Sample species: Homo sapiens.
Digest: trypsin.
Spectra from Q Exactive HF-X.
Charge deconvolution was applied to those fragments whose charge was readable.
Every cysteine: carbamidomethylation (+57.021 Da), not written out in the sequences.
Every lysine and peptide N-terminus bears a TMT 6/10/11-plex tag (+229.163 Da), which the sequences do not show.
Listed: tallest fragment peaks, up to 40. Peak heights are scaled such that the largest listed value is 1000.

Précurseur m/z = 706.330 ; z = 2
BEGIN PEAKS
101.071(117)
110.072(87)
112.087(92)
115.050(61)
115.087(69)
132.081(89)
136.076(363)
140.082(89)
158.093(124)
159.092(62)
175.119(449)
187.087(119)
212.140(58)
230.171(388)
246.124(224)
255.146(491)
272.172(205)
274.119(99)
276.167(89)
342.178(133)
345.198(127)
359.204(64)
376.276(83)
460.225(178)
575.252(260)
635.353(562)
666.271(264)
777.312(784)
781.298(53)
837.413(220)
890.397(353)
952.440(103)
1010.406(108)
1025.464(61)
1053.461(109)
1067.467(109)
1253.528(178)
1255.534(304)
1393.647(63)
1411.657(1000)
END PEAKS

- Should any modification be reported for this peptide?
  The answer is no.

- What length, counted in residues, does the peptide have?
  The peptide is 10 residues long.

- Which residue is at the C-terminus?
  Residue: arginine (R).

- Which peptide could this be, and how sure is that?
  DDDSDLYSPR
Conf.: 0.99

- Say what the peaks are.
  175.119 -> y1 +R, 272.172 -> y2 +P, 359.204 -> y3 +S, 635.353 -> y5 +LY, 837.413 -> y7 +SD, 952.440 -> y8 +D, 1067.467 -> y9 +D, 345.198 -> b1 +D, 460.225 -> b2 +D, 575.252 -> b3 +D, 777.312 -> b5 +SD, 890.397 -> b6 +L, 1053.461 -> b7 +Y, 158.093 -> y1-NH3, 255.146 -> y2-NH3, 342.178 -> y3-NH3, 1025.464 -> a7, 1411.657 -> precursor, 112.087 -> immonium R-NH3, 136.076 -> immonium Y, 230.171 -> whole tag

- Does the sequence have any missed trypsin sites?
  No missed cleavages.

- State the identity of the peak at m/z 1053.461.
  The peak at m/z 1053.461 comes from b7, that is, the first 7 residues (DDDSDLY), charge 1+.